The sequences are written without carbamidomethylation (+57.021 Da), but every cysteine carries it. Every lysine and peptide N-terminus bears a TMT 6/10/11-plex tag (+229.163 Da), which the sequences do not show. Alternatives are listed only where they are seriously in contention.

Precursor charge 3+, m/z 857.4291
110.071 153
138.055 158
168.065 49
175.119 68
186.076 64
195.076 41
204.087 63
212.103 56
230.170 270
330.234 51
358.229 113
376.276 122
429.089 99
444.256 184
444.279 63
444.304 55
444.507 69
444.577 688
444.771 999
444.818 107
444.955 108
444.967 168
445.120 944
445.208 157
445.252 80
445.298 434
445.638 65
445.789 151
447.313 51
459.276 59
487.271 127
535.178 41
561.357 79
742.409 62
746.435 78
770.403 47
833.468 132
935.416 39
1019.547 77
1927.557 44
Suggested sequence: QEPWHGENAKGESGQSTNR, strong
Formula: C102[13C]8H170N32[15N]2O37
Cleavages seen: 5 of 18
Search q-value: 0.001
Protein match: Semenogelin-1 (SEMG1, P04279)
Residues: 395-413
Taxon: Homo sapiens
Observed mass: 2569.265 Da
Residues the ladder does not order: P3-W4, H5-K10, G11-N18
Annotated peaks: 110.071: imm(H), 175.119: y1, 230.170: whole tag, 330.234: a1, 358.229: b1, 459.276: a2, 487.271: b2, 742.409: a4, 770.403: b4, 935.416: y9

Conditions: Sampled organism(s): Homo sapiens. Conditions of this sample: material: seminal plasma. Digestion was done with trypsin. Precursors were fragmented using HCD; instrument: LTQ Orbitrap Velos.